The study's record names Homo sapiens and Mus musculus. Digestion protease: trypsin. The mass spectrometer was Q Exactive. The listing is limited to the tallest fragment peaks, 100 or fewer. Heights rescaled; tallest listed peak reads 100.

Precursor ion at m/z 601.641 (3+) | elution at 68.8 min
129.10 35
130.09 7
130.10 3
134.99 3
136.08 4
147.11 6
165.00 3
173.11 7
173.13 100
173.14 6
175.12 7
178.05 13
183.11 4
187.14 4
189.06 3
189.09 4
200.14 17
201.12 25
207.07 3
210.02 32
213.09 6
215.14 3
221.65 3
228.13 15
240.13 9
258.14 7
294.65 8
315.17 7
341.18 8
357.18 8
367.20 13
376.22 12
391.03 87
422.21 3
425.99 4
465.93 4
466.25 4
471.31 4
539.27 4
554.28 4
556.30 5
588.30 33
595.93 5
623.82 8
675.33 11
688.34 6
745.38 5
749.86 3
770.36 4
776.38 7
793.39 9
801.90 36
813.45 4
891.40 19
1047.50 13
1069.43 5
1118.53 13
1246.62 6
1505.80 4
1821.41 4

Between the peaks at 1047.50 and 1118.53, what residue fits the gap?
Here the gap is 71.03, a match for alanine (A) with its residue mass of 71.04.

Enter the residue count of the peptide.
17 amino acid residues.

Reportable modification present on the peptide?
No modifications to list.

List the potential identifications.
SLNLEKAGVDTSPDTQK
Certainty: 99%

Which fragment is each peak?
129.10 y1-H2O, 130.09 y1-NH3, 147.11 y1, 173.13 a2, 183.11 b2-H2O, 189.09 int. TS, 200.14 int. KA, 201.12 b2, 213.09 int. PD, 228.13 int. LN, 258.14 y2-NH3, 294.65 y5^2, 315.17 b3, 357.18 int. NLE, 376.22 y3, 539.27 b5-H2O, 588.30 y5, 623.82 y12^2, 675.33 y6, 688.34 y13^2, 776.38 y7, 793.39 y15-NH3^2, 801.90 y15^2, 813.45 b8, 891.40 y8, 1047.50 y10, 1118.53 y11, 1246.62 y12

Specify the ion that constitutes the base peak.
The identity of the m/z 173.13 peak is a2: the first 2 residues (SL), charge 1+, minus CO.

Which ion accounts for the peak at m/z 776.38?
Ion y7 is the peak at m/z 776.38: the last 7 residues (TSPDTQK), charge 1+.

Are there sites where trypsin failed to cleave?
No cut occurred after K6, so the count is 1.

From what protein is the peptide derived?
Thioredoxin reductase 2, mitochondrial (TXNRD2, Q9NNW7, Homo sapiens), residues 324 to 340.